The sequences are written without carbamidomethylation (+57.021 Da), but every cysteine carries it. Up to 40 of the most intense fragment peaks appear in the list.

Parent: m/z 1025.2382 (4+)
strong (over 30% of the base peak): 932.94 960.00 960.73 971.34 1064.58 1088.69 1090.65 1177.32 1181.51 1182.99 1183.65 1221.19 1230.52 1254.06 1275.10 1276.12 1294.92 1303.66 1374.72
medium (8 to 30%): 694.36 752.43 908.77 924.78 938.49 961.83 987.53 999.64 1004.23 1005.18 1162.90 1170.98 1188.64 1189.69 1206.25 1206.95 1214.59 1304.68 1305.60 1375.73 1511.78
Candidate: none found
Precursor neutral mass: 4096.924 Da

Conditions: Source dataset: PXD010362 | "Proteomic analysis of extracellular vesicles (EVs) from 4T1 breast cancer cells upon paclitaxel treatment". The sample was prepared from Mus musculus. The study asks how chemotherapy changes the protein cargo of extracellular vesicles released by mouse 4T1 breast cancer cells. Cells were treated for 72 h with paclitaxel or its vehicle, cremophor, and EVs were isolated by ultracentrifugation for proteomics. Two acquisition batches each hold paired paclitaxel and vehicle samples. Conditions of this sample: strain: 4T1; material: extracellular vesicles; treatment: vehicle (cremophor); time: 72 h; medium: EV-depleted medium with 5% FBS. Measurements were performed with LTQ Orbitrap Elite as the instrument. Fragment masses are of low resolution, good to about 0.5 m/z.